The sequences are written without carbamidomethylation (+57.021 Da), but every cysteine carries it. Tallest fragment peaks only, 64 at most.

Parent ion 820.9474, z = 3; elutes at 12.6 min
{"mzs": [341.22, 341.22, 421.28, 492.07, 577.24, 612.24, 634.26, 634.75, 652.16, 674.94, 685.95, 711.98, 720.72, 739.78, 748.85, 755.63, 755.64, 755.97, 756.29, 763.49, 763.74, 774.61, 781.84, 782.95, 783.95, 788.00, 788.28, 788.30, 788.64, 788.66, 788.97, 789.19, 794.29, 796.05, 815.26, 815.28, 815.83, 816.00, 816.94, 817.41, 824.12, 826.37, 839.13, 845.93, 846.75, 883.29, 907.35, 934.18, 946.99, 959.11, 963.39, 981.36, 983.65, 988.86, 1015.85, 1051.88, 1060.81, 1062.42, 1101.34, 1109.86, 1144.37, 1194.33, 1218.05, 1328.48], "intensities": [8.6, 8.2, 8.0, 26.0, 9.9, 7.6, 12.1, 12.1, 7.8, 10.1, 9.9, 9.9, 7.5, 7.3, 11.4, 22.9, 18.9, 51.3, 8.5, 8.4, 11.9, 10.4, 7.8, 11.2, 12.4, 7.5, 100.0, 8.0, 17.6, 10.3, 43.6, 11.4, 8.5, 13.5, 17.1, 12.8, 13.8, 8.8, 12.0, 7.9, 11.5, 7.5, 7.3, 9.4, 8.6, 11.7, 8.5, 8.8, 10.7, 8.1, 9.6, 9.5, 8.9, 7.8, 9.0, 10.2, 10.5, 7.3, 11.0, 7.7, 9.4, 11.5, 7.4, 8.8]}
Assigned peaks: no assignments
Call: no confident match

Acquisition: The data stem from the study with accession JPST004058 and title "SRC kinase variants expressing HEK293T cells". organism=Homo sapiens. Experimental condition: strain: HEK293T; material: cell lysate; extract: TiO2 phosphopeptide enrichment. The sample was digested using trypsin.